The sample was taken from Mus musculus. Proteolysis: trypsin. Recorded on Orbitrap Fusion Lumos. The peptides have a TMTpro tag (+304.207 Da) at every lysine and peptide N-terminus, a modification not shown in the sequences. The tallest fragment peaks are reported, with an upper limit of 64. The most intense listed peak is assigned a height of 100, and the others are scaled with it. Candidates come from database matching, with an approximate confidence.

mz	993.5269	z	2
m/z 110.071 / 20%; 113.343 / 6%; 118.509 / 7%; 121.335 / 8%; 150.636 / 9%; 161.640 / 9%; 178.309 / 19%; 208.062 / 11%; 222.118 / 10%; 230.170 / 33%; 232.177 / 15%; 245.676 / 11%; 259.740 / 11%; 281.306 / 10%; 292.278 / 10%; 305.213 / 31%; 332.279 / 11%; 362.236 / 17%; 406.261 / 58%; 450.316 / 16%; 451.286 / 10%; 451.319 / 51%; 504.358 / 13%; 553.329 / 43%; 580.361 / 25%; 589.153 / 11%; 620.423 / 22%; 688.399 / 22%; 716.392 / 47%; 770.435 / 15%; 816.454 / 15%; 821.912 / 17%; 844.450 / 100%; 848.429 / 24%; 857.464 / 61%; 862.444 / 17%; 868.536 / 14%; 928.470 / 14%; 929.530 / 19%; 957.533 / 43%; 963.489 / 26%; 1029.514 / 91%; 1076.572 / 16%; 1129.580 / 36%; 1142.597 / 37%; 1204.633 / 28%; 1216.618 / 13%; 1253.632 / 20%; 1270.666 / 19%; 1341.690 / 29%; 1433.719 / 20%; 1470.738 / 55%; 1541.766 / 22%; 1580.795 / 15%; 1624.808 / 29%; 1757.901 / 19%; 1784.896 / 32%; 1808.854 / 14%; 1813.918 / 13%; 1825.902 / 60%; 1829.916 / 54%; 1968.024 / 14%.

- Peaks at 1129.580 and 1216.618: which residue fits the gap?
  A residue mass of 87.032, that of serine (S), matches the observed gap of 87.038.

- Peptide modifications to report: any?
  Yes, the peptide bears oxidation to kynurenine on W9.

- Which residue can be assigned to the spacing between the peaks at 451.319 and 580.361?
  They sit 129.042 apart, and that matches glutamate (E) (residue mass 129.043).

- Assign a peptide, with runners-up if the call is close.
  TFYQIGDSW[+3.9949]EK (confidence 90%)

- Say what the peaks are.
  - y(1), 451.319
- y(2), 580.361
- y(3), 770.435
- y(4), 857.464
- y(6), 1029.514
- y(7), 1142.597
- y(8), 1270.666
- y(9), 1433.719
- y(10), 1580.795
- b(1), 406.261
- b(2), 553.329
- b(3), 716.392
- b(4), 844.450
- b(5), 957.533
- b(7), 1129.580
- b(8), 1216.618
- y(8)-NH3, 1253.632
- a(3), 688.399
- a(4), 816.454
- intact tag, 305.213